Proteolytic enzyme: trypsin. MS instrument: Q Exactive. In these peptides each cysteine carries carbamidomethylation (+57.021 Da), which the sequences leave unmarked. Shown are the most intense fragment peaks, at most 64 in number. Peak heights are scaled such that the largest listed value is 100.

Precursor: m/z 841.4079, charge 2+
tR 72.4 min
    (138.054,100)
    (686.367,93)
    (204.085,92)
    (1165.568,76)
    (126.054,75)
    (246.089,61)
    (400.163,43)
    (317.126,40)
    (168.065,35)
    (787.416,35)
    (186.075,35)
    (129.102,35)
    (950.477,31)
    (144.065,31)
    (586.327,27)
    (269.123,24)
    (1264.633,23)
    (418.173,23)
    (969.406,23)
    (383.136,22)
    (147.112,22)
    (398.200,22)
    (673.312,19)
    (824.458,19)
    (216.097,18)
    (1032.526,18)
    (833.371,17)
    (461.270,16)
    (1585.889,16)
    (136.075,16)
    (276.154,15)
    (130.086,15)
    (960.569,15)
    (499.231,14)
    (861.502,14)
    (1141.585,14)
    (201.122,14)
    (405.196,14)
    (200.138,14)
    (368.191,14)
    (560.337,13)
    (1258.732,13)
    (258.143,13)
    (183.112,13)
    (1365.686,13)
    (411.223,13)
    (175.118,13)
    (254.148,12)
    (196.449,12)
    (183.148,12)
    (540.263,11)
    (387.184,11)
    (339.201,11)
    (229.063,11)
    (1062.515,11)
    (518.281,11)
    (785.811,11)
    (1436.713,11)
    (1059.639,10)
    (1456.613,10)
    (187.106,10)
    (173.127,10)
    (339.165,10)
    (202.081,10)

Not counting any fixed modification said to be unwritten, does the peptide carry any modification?
No reportable modification.

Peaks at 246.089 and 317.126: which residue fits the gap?
Delta = 71.037; match: alanine (A) (residue mass 71.037).

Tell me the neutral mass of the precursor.
1680.801 Da, which is the difference m/z − 1.00728 multiplied by 2.

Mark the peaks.
147.112 -> y1 | 276.154 -> y2 | 405.196 -> y3 | 518.281 -> y4 | 686.367 -> y6 | 787.416 -> y7 | 950.477 -> y8 | 1165.568 -> y10 | 1264.633 -> y11 | 1365.686 -> y12 | 1436.713 -> y13 | 246.089 -> b2 | 317.126 -> b3 | 418.173 -> b4 | 129.102 -> y1-H2O | 130.086 -> y1-NH3 | 258.143 -> y2-H2O | 387.184 -> y3-H2O | 229.063 -> b2-NH3 | 400.163 -> b4-H2O | 499.231 -> b5-H2O | 411.223 -> int(PALE) | 540.263 -> int(PALEE) | 136.075 -> immonium Y

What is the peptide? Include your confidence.
  MNATVSQYTPALEEK, confident

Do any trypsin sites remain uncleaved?
None present.

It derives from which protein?
Nuclear pore complex protein Nup214 (nup214, A0A671VCC1), residues 208 to 222.

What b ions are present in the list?
b2, b3 and b4.

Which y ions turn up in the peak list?
y1, y2, y3, y4, y6, y7, y8, y10, y11, y12 and y13.